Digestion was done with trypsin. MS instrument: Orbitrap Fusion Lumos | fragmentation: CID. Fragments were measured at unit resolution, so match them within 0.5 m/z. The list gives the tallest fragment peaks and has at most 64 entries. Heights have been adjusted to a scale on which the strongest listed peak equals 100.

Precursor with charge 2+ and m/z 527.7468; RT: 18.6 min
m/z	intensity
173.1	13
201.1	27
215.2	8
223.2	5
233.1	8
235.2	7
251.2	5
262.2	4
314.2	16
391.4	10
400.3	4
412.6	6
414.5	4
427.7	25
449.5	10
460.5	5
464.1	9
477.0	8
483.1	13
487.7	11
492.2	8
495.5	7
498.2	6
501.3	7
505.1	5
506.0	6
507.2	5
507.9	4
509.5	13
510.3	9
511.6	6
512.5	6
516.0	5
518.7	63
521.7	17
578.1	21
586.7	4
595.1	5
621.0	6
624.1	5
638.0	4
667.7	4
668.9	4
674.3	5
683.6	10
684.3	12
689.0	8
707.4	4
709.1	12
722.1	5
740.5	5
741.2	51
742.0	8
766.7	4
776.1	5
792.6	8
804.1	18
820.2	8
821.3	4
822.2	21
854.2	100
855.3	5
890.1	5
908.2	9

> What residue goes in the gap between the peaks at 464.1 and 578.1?
Taking the difference yields 114.0, in agreement with asparagine (N), residue mass 114.0.

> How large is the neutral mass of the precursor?
Neutral mass = 2 × (m/z − 1.00728) = 1053.479 Da.

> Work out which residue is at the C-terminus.
Lysine, written K.

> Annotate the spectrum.
464.1 (y4); 578.1 (y5); 741.2 (y6); 854.2 (y7); 427.7 (y7++); 492.2 (y8++); 201.1 (b2); 314.2 (b3); 477.0 (b4); 722.1 (b6); 908.2 (b8); 776.1 (b7-NH3); 890.1 (b8-H2O); 173.1 (a2); 518.7 (prec-H2O++); 742.0 (y6 13C); 855.3 (y7 13C)

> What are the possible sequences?
AELYNMADK (99%)

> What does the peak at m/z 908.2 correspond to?
The peak at m/z 908.2 comes from b8, that is, the first 8 residues (AELYNMAD), charge 1+.